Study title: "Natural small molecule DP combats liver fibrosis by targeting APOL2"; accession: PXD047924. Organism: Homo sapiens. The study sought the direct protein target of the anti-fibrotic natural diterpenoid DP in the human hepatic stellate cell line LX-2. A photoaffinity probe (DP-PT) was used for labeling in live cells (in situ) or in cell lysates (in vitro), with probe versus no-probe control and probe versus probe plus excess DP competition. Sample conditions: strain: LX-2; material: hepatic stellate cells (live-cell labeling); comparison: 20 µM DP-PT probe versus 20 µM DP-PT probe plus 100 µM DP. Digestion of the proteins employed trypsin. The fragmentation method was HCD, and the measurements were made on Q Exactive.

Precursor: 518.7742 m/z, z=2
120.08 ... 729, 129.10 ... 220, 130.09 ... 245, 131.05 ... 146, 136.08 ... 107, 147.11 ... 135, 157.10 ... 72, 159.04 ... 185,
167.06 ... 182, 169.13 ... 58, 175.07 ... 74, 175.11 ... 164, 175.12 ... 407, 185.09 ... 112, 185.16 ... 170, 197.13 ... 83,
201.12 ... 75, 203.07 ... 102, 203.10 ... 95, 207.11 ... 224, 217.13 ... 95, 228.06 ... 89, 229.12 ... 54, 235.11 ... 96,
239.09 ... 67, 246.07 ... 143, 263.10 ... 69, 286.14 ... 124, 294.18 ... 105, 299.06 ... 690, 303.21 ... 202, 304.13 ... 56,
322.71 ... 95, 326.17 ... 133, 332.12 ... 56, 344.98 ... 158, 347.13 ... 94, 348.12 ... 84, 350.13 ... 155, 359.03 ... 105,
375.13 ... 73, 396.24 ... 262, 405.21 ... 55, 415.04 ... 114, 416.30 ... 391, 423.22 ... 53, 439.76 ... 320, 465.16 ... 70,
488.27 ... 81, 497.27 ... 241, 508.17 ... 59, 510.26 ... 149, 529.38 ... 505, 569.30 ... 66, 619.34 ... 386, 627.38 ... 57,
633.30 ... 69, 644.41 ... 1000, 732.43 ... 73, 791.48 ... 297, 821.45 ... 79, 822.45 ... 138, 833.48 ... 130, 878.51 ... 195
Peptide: [Carbamyl]-DSFDIIKR
Assignment confidence: strong, 90%
Chemical formula: C45H73N13O15
Calculated monoisotopic mass: 1035.5349 Da
Precursor mass error: -1.0 ppm
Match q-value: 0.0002
Protein match: Fibulin-1 (FBLN1, P23142)
Position in protein: 643-650
Species: Homo sapiens
Precursor neutral mass: 1035.534 Da
Order taken from the database: none
Labelled peaks:
ion	m/z
y1	175.12
y2	303.21
y3	416.30
y4	529.38
y5	644.41
y5²⁺	322.71
y6	791.48
y6²⁺	396.24
y7	878.51
y7²⁺	439.76
b1	159.04
b2	246.07
b4	508.17
y5-NH3	627.38
b2-H2O	228.06
b3-H2O	375.13
a1	131.05
prec-NH3²⁺	510.26
internal DI-CO	201.12
internal SF-CO	207.11
internal DI	229.12
internal SF	235.11
internal FD	263.10
internal SFD-H2O	332.12
internal SFD	350.13
imm(F)	120.08